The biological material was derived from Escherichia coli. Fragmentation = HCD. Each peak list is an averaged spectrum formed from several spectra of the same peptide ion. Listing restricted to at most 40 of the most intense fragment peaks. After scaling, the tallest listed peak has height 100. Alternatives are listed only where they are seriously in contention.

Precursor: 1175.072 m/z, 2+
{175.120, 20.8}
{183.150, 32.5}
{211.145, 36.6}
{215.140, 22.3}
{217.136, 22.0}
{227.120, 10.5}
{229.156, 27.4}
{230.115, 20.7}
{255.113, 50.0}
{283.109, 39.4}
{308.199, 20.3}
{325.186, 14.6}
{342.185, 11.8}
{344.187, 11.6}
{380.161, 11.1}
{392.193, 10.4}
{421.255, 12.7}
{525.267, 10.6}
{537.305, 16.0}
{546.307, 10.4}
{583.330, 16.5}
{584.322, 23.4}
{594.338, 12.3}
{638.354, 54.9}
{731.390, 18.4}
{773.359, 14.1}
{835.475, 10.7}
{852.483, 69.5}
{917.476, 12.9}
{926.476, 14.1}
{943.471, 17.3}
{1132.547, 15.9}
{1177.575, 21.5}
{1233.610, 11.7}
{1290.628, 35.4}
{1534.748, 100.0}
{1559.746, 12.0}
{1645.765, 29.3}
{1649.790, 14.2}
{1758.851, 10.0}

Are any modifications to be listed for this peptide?
Negative.

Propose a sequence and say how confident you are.
1. LGTPLMSDPFGTNTWFYVFR 99%

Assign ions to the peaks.
175.120 y1+; 342.185 internal-PLM; 421.255 y3+; 584.322 y4+; 731.390 y5+; 917.476 y6+; 1132.547 y8+; 1233.610 y9+; 1290.628 y10+; 1534.748 y12+; 1649.790 y13+

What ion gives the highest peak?
The ion y12+ gives the peak at m/z 1534.748; it corresponds to the last 12 residues (PFGTNTWFYVFR), charge 1+.